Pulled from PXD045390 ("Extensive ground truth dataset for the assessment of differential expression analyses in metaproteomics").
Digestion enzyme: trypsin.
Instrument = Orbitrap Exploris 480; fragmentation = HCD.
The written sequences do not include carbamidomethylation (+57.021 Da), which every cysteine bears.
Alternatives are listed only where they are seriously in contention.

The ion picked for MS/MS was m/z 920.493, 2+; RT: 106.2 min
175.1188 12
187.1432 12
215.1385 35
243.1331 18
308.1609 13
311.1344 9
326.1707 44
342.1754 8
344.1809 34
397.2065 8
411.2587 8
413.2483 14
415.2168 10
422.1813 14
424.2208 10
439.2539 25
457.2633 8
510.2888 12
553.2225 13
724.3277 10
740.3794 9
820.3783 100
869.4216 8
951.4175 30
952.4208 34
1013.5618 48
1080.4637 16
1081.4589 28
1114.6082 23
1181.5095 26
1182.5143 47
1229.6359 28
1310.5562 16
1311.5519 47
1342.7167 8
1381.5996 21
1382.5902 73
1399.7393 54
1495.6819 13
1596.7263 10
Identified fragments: 175.1188 -> y1, 1013.5618 -> y9, 1114.6082 -> y10, 1229.6359 -> y11, 1342.7167 -> y12, 1399.7393 -> y13, 342.1754 -> b4, 424.2208 -> b5-NH3
First choice: LGNGVGLDTPEGTIEVLR (very likely, 90%)
Calculated monoisotopic mass: 1838.9738 Da; Bonds covered: 7 of 17; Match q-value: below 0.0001
Likely also present: EITIAETEMPGLMSCR (2+, m/z 919.42): 243.1331 -> b2, 344.1809 -> b3, 422.1813 -> y3, 457.2633 -> b4, 553.2225 -> y4, 820.3783 -> y7, 951.4175 -> y8, 1080.4637 -> y9, 1181.5095 -> y10, 1310.5562 -> y11